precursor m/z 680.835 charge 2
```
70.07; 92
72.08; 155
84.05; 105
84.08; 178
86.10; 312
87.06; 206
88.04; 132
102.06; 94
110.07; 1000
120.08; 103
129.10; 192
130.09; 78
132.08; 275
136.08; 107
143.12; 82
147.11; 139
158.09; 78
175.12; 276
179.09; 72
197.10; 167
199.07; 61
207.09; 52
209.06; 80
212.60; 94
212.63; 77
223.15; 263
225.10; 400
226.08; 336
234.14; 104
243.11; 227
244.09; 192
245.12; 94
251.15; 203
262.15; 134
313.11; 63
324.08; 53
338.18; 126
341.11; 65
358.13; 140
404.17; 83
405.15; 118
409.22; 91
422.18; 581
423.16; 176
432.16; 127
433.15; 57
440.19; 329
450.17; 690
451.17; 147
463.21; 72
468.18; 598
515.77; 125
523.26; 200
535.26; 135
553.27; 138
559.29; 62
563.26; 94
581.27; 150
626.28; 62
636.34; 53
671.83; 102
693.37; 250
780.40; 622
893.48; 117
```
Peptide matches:
* ENSHISGINFSR | 99%
Modifications: none; Elemental formula: C57H89N19O20; Bonds covered: 10 of 11; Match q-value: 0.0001; Protein match: Glycosyltransferase involved in cell wall bisynthesis (WcaA) (R53137_KAKDMLNK_00483, A0ABN9YRE6); Residues whose order the peaks leave open: E1-N2
Annotation:
| m/z | ion |
|---|---|
| 84.05 | Imm-E-H2O |
| 86.10 | Imm-L/I |
| 87.06 | Imm-N |
| 102.06 | a1 |
| 110.07 | Imm-H |
| 120.08 | Imm-F |
| 158.09 | y1-NH3 |
| 175.12 | y1 |
| 197.10 | SH-CO internal |
| 207.09 | SH-H2O internal |
| 223.15 | HI-CO internal |
| 225.10 | SH internal |
| 226.08 | b2-H2O |
| 244.09 | b2 |
| 245.12 | y2-NH3 |
| 251.15 | HI internal |
| 262.15 | y2 |
| 313.11 | b3-H2O |
| 338.18 | y6-H2O++ |
| 409.22 | y3 |
| 440.19 | a4 |
| 450.17 | b4-H2O |
| 468.18 | b4 |
| 515.77 | y9++ |
| 523.26 | y4 |
| 553.27 | a5 |
| 559.29 | y10++ |
| 563.26 | b5-H2O |
| 581.27 | b5 |
| 636.34 | y5 |
| 671.83 | precursor-H2O++ |
| 693.37 | y6 |
| 780.40 | y7 |
| 893.48 | y8 |

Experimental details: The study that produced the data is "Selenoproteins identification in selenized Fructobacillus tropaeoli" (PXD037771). organism=Fructobacillus tropaeoli. Conditions of this sample: strain: CRL 2034; material: cell-free extract; medium: MRSf; time: 24 h growth; extract: size-exclusion chromatography selenium peak fraction, trypsin digest. Protease: trypsin. The instrument was Q Exactive HF, and the fragmentation method was HCD.